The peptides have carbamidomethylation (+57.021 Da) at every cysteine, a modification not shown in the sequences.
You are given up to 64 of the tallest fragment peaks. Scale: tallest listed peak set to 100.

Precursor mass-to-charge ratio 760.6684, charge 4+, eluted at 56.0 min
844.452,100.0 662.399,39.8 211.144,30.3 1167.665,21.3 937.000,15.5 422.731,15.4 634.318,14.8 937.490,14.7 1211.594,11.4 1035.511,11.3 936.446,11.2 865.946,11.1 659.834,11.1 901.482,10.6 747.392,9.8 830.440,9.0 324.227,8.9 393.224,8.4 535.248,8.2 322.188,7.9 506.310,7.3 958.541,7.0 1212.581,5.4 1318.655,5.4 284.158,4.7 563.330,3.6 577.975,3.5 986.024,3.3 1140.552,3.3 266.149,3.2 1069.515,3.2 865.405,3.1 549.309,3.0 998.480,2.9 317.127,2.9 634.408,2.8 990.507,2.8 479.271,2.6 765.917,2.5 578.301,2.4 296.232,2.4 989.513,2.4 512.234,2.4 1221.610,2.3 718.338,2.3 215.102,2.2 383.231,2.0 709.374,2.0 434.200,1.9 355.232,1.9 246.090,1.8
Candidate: IAHALGVPAGASKDEIEAAAPLIPIVTSGDR - 99%
Mods: none
Calculated mass: 3038.6400 Da
Intensity explained: 73%
Cleavages seen: 18 of 30
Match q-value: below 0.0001
Measured neutral mass: 3038.644 Da
Fragment ions: [(844.452, "y8"), (662.399, "b7"), (211.144, "int PL"), (1167.665, "y11"), (937.000, "b20^2"), (422.731, "y8^2"), (634.318, "y6"), (865.946, "b18^2"), (901.482, "b19^2"), (747.392, "y7"), (830.440, "b17^2"), (324.227, "int PLI"), (393.224, "b4"), (535.248, "y5"), (322.188, "b3"), (506.310, "b5"), (958.541, "b11"), (563.330, "b6"), (634.408, "a7"), (479.271, "y9^2"), (765.917, "b16^2"), (709.374, "b15^2"), (434.200, "y4")]
Likely co-fragmented peptide: TTPSVVAFLEDGER/2 at m/z 760.88, with y6 718.338, y7 865.405, y8 936.446, y9 1035.511, y11 1221.610

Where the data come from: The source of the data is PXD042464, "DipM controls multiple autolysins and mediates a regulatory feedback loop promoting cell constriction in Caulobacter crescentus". Organism of origin: Caulobacter vibrioides. Formaldehyde-crosslinked cells grown in M2G with xylose were lysed (French press, Triton X-100), anti-FLAG magnetic bead pull-down, on-bead trypsin digestion, C18 cleanup, LC-MS/MS on Q Exactive Plus. enzyme=trypsin. The peptide ions were fragmented by HCD; the mass spectrometer was Q Exactive Plus.